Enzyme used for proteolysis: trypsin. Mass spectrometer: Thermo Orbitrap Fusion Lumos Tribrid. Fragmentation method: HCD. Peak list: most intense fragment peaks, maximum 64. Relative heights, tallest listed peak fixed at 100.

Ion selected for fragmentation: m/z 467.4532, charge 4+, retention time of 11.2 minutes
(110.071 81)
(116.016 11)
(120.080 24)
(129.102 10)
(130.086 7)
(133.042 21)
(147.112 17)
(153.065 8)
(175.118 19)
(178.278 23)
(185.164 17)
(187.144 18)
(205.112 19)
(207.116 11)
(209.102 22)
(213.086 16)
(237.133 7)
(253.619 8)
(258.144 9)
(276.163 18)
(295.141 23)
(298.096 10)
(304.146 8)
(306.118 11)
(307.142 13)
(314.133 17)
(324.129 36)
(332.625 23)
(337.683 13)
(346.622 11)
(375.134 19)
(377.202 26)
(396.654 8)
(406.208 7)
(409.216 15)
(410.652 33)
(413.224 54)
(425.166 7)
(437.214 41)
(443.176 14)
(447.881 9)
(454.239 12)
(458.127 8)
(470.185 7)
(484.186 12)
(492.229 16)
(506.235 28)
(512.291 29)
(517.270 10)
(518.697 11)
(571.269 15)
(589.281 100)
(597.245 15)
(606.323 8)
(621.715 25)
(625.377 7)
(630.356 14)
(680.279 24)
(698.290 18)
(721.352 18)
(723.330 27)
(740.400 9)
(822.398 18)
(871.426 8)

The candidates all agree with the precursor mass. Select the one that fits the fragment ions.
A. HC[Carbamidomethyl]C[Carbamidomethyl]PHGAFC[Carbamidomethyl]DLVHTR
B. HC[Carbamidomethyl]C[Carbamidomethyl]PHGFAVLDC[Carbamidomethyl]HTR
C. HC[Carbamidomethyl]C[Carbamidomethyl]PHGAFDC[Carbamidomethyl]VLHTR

The answer is HC[Carbamidomethyl]C[Carbamidomethyl]PHGAFC[Carbamidomethyl]DLVHTR, option A.

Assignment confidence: high, 99%
Fragment annotation: [(110.071, "Imm-H"), (120.080, "Imm-F"), (133.042, "Imm-C(cam)"), (175.118, "y1"), (207.116, "y3^2"), (276.163, "y2"), (298.096, "b2"), (346.622, "b5^2"), (375.134, "b6^2"), (410.652, "b7^2"), (413.224, "y3"), (458.127, "b3"), (484.186, "b8^2"), (512.291, "y4"), (621.715, "b10^2"), (625.377, "y5"), (740.400, "y6")]